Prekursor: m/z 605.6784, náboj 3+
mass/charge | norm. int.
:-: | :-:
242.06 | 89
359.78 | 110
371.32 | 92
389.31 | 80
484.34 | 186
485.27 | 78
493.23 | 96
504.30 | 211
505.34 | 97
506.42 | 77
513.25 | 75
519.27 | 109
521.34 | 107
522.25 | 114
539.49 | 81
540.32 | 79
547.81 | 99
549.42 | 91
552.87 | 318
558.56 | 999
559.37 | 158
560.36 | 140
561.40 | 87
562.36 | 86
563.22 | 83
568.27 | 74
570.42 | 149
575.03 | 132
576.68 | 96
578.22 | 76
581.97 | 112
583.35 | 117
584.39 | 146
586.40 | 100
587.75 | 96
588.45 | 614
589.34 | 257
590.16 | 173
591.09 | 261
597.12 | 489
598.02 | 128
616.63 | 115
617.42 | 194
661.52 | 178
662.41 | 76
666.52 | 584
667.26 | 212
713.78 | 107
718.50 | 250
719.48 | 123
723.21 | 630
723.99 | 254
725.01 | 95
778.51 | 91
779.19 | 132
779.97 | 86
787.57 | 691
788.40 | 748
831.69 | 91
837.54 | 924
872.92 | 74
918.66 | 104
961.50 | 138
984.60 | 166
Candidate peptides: {"AAVELVEKSGITLDGK[+57.0215]K": "60%", "AAVELVEKSGITLD[+57.0215]GKK": "5%", "AAVELVEKSGITLDGKK[+57.0215]": "5%"}
Precursor neutral mass: 1814.013 Da
Explained peaks under the best match:
y6^2	359.78
b4 or y3-H2O	371.32
y3	389.31
b5	484.34
b5 isotope	485.27
y4	504.30
b11^2	549.42
y15^3	558.56
b6	583.35
y5	617.42
y12^2	666.52
y6	718.50
y6 isotope	719.48
y13^2	723.21
y14^2	787.57
y7	831.69
y16^2	872.92
b10	984.60

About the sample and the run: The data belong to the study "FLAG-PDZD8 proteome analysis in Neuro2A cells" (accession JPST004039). Source species: Mus musculus. The sample: strain: Neuro2A; material: cells; extract: anti-FLAG immunoprecipitate. Digestion was done with trypsin. The peptides were measured on LTQ Orbitrap. Low-resolution MS/MS; allow 0.5 m/z on fragment masses.